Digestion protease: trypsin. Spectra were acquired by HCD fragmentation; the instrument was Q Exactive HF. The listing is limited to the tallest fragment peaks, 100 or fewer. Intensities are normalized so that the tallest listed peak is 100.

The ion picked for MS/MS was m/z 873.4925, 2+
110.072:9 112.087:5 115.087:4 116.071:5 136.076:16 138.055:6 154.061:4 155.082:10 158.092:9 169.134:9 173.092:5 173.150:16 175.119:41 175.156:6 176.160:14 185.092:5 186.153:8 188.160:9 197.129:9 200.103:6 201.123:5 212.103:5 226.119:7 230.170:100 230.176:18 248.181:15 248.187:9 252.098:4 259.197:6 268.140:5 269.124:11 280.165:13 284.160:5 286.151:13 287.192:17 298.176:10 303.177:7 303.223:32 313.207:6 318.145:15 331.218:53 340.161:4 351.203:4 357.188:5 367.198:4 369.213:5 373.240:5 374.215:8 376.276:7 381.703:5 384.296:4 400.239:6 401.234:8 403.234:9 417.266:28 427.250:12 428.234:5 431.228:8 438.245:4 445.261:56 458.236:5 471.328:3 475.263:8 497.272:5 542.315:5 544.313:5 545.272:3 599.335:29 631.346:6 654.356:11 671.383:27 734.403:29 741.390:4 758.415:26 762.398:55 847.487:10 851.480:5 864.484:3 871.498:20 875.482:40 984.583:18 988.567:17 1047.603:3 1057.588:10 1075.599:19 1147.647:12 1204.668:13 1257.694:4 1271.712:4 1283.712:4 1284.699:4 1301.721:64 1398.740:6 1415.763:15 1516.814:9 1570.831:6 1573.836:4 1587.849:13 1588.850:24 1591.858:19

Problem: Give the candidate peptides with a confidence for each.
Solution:
1. [TMT6plex]-TNPGYLLSPVTAQR, very high

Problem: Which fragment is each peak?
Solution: 112.087 is imm R-NH3, 136.076 is imm Y, 155.082 is PG internal, 158.092 is y1-NH3, 169.134 is PV-CO internal, 173.092 is TA internal, 175.119 is y1, 185.092 is SP internal, 197.129 is PV internal, 200.103 is AQ internal, 201.123 is LS internal, 212.103 is NP internal, 230.170 is whole tag, 269.124 is NPG internal, 280.165 is LSP-H2O internal, 284.160 is SPV internal, 286.151 is y2-NH3, 298.176 is LSP internal, 303.177 is y2, 303.223 is a1, 318.145 is PGY internal, 331.218 is b1, 357.188 is y3-NH3, 369.213 is PVTA internal, 374.215 is y3, 417.266 is a2, 427.250 is b2-H2O, 428.234 is b2-NH3, 431.228 is PGYL internal, 445.261 is b2, 458.236 is y4-NH3, 475.263 is y4, 497.272 is PVTAQ internal, 542.315 is b3, 544.313 is PGYLL internal, 599.335 is b4, 631.346 is PGYLLS internal, 654.356 is y6-NH3, 671.383 is y6, 734.403 is a5, 741.390 is y7-NH3, 758.415 is y7, 762.398 is b5, 847.487 is a6, 864.484 is precursor-H2O^2+, 871.498 is y8, 875.482 is b6, 984.583 is y9, 988.567 is b7, 1047.603 is a8, 1057.588 is b8-H2O, 1075.599 is b8, 1147.647 is y10, 1204.668 is y11, 1271.712 is b10, 1283.712 is y12-H2O, 1284.699 is y12-NH3, 1301.721 is y12, 1398.740 is y13-NH3, 1415.763 is y13

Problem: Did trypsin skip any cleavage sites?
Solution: No site was missed.

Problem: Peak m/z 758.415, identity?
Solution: Identity of m/z 758.415: y7 - the last 7 residues (SPVTAQR), charge 1+.